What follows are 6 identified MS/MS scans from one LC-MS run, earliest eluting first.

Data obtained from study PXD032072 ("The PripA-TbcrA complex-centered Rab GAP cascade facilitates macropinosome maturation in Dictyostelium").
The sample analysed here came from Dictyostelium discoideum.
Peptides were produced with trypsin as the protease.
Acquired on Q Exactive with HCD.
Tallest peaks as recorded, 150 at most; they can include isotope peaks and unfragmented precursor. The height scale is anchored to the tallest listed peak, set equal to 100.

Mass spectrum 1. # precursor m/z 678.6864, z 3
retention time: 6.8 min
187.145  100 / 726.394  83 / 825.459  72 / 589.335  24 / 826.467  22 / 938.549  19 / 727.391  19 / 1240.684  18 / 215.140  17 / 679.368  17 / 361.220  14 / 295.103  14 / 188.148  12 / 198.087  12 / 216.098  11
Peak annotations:
  361.220 y3+
  589.335 y5+
  726.394 y6+
  825.459 y7+
  938.549 y8+
  1240.684 y12+
  215.140 b2+
  187.145 a2+
  198.087 int QS-H2O
  216.098 int QS
  188.148 a2+ iso1
  826.467 y7+ iso1
First choice: TLQSNYSSSGAIVHLDVSR 90%
Theoretical neutral mass: 2033.0178 Da
Backbone bonds with an ion: 7 of 18
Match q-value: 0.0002
Source protein: Leucine-rich repeat-containing protein (DDB_G0293920, Q54B43)
Species: Dictyostelium discoideum
Observed mass: 2033.037 Da

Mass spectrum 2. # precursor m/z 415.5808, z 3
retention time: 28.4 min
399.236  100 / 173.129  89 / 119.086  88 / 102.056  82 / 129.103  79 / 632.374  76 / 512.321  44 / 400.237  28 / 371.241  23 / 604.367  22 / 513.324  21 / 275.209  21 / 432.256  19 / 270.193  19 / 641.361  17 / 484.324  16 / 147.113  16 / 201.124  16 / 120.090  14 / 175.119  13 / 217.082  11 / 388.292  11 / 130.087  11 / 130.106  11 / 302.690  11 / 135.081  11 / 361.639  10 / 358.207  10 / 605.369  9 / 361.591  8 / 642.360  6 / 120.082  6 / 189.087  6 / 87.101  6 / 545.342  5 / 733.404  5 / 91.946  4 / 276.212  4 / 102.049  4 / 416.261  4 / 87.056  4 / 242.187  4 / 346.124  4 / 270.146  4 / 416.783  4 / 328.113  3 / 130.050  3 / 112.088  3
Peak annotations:
  147.113 y1+
  275.209 y2+
  388.292 y3+
  604.367 y5+
  302.690 y5++
  733.404 y6+
  270.193 b2+
  399.236 b3+
  512.321 b4+
  641.361 b5+
  129.103 y1-H2O+
  130.087 y1-NH3+
  358.207 y6-H2O++
  371.241 a3+
  484.324 a4+
  328.113 int ESE-H2O
  346.124 int ESE
  102.056 Imm-E
  112.088 Imm-R-NH3
  130.106 y1-H2O+ iso1
  276.212 y2+ iso1
  400.237 b3+ iso1
  513.324 b4+ iso1
  605.369 y5+ iso1
  642.360 b5+ iso1
First choice: RLEIESEIKK 99%
Theoretical neutral mass: 1243.7136 Da
Backbone bonds with an ion: 7 of 9
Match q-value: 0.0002
Source protein: PH domain-containing protein DDB_G0275795 (DDB_G0275795, Q1ZXL0)
Species: Dictyostelium discoideum
Observed mass: 1243.721 Da

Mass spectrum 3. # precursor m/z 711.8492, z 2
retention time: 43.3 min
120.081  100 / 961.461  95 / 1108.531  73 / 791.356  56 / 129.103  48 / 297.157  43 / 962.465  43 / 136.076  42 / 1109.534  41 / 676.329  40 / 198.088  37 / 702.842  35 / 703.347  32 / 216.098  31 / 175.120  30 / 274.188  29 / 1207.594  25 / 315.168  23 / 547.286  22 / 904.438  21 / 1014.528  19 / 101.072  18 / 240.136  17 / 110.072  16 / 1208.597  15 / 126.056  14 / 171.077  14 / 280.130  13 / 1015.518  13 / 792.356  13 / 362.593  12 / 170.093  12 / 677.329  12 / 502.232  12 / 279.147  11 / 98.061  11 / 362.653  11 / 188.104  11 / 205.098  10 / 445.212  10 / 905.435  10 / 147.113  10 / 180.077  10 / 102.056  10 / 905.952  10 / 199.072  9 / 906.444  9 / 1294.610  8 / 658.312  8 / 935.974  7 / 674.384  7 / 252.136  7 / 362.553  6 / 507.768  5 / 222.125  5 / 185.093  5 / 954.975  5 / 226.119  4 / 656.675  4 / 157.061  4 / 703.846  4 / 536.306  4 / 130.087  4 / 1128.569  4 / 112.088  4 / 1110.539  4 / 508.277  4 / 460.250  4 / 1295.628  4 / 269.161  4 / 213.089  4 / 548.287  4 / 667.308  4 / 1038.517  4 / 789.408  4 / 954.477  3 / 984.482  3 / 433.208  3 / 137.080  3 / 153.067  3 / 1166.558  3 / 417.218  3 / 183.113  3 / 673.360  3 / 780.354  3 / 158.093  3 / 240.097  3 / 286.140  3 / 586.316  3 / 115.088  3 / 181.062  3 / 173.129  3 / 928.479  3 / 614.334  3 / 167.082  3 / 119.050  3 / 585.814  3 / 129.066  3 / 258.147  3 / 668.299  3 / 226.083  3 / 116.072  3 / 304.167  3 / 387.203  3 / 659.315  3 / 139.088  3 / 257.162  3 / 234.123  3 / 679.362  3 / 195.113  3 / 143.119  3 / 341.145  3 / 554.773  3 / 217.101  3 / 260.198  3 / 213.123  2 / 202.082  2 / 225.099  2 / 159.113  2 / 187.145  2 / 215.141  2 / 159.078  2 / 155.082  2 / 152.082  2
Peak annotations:
  175.120 y1+
  274.188 y2+
  460.250 y4+
  547.286 y5+
  676.329 y6+
  791.356 y7+
  904.438 y8+
  961.461 y9+
  1108.531 y10+
  554.773 y10++
  1207.594 y11+
  216.098 b2+
  315.168 b3+
  158.093 y1-NH3+
  257.162 y2-NH3+
  658.312 y6-H2O+
  198.088 b2-H2O+
  199.072 b2-NH3+
  297.157 b3-H2O+
  445.212 b4-NH3+
  502.232 b5-NH3+
  614.334 b6-H2O+
  101.072 a1+
  188.104 a2+
  702.842 parent-H2O++
  205.098 int FG
  286.140 int GLD
  304.167 int VFG
  433.208 int FGLD
  102.056 Imm-E
  112.088 Imm-R-NH3
  120.081 Imm-F
  217.101 b2+ iso1
  548.287 y5+ iso1
  659.315 y6-H2O+ iso1
  677.329 y6+ iso1
  703.347 parent-H2O++ iso1
  703.846 parent-H2O++ iso2
  792.356 y7+ iso1
  905.435 y8+ iso1
  906.444 y8+ iso2
  962.465 y9+ iso1
  1109.534 y10+ iso1
  1110.539 y10+ iso2
  1208.597 y11+ iso1
First choice: QSVFGLDESGEVR 99%
Theoretical neutral mass: 1421.6787 Da
Backbone bonds with an ion: 10 of 12
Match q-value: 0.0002
Source protein: Major vault protein alpha (mvpA, P34118)
Species: Dictyostelium discoideum
Observed mass: 1421.684 Da

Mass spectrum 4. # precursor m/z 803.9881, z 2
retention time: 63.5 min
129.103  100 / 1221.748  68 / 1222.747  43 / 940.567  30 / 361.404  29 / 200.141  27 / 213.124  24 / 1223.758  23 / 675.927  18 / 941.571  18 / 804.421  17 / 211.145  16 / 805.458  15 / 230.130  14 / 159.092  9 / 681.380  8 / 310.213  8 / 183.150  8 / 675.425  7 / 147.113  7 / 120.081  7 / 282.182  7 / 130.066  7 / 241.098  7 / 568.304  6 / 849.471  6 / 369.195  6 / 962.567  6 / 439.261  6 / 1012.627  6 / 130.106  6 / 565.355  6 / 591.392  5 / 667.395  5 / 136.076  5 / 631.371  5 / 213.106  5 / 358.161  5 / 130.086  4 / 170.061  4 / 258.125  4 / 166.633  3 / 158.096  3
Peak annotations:
  147.113 y1+
  631.371 y5+
  940.567 y8+
  1221.748 y11+
  675.425 y12++
  258.125 b2+
  667.395 b6+
  129.103 y1-H2O+
  130.086 y1-NH3+
  369.195 b3-NH3+
  230.130 a2+
  282.182 int PLA
  310.213 int PIV
  358.161 int VEE
  591.392 int PLAPIV
  681.380 int PIVEEL
  159.092 Imm-W
  130.106 y1-H2O+ iso1
  941.571 y8+ iso1
  1222.747 y11+ iso1
  1223.758 y11+ iso2
First choice: WAKPLAPIVEELLK 90%
Theoretical neutral mass: 1605.9494 Da
Backbone bonds with an ion: 5 of 13
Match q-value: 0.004
Source protein: Major vault protein beta (mvpB, P54659)
Species: Dictyostelium discoideum
Observed mass: 1605.962 Da

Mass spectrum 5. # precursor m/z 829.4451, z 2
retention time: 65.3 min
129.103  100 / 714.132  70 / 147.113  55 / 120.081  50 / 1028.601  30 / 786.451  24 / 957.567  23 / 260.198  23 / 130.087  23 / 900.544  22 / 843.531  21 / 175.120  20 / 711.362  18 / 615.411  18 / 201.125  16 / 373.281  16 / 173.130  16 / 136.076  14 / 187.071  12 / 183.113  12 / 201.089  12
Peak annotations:
  147.113 y1+
  260.198 y2+
  373.281 y3+
  615.411 y5+
  843.531 y7+
  957.567 y8+
  1028.601 y9+
  201.125 b2+
  129.103 y1-H2O+
  130.087 y1-NH3+
  183.113 b2-H2O+
  173.130 a2+
  187.071 int GE
First choice: LSGEDQANDLLELIK 99%
Theoretical neutral mass: 1656.8570 Da
Backbone bonds with an ion: 8 of 14
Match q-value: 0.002
Source protein: Polyphosphate kinase (ppkA, Q54BM7)
Species: Dictyostelium discoideum
Observed mass: 1656.876 Da

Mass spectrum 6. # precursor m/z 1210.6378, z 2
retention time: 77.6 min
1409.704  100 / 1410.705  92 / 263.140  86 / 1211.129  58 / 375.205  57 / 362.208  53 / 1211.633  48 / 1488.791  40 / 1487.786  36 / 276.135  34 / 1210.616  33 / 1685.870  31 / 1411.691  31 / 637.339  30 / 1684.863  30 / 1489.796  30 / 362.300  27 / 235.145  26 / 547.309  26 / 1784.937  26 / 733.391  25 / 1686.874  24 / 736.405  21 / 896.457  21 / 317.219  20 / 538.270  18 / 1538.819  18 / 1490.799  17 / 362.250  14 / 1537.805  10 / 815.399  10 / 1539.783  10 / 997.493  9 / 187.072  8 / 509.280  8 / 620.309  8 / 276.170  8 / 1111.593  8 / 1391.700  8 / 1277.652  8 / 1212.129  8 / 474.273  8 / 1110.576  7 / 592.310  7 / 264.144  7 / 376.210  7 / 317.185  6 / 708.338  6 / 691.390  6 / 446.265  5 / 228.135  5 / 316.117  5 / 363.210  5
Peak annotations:
  317.219 y3+
  446.265 y4+
  547.309 y5+
  733.391 y6+
  896.457 y7+
  997.493 y8+
  1110.576 y9+
  1409.704 y12+
  1537.805 y13+
  1684.863 y14+
  263.140 b2+
  362.208 b3+
  509.280 b4+
  637.339 b5+
  736.405 b6+
  1391.700 y12-H2O+
  620.309 b5-NH3+
  235.145 a2+
  187.072 int EG
  228.135 int QV
  276.135 int FQ
  276.170 int FK
  375.205 int VFQ
  474.273 int VFQV
  538.270 int YVFQ
  264.144 b2+ iso1
  363.210 b3+ iso1
  376.210 int VFQ iso1
  1410.705 y12+ iso1
  1538.819 y13+ iso1
  1685.870 y14+ iso1
  1686.874 y14+ iso2
First choice: VYVFQVFKPSDLTYWTEGLK 99%
Theoretical neutral mass: 2419.2464 Da
Backbone bonds with an ion: 14 of 19
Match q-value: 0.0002
Source protein: PH domain-containing protein DDB_G0275795 (DDB_G0275795, Q1ZXL0)
Species: Dictyostelium discoideum
Observed mass: 2419.261 Da